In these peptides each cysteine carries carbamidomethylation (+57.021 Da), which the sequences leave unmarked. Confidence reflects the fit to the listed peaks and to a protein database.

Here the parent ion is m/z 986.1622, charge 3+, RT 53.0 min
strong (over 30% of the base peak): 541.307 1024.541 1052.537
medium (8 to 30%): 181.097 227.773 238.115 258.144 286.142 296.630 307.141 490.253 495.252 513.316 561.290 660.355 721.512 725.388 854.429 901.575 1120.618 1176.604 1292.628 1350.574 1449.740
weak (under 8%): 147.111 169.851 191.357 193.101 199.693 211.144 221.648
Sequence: RPSSIPSPTEPGTSLGTDGSTASLVADVEK 90%
Molecular formula: C124H206N34O49 | Precursor error: -0.9 ppm | Share of listed intensity explained: 61% | Bond coverage: 8 of 29 | From protein: Methionine synthase reductase (MMYC01_206904, A0A175W1Q8) | Location: 143-172 | Organism: Madurella mycetomatis | Neutral mass: 2955.465 Da | Order taken from the database: R1-I5, P6-S7, P8-E10, P11-D18, G19-L24, D27-E29
Peak annotations:
  147.111 y1+
  211.144 int(IP)
  258.144 y2-H2O+
  490.253 y4+
  513.316 a5+
  541.307 b5+
  561.290 y5+
  660.355 y6+
  725.388 b7+
  1024.541 a10+
  1052.537 b10+
  1176.604 y12+

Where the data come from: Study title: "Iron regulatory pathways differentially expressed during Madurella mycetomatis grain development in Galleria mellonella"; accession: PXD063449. The sample comes from Madurella mycetomatis. The digesting enzyme was trypsin. Setup: Q Exactive, HCD.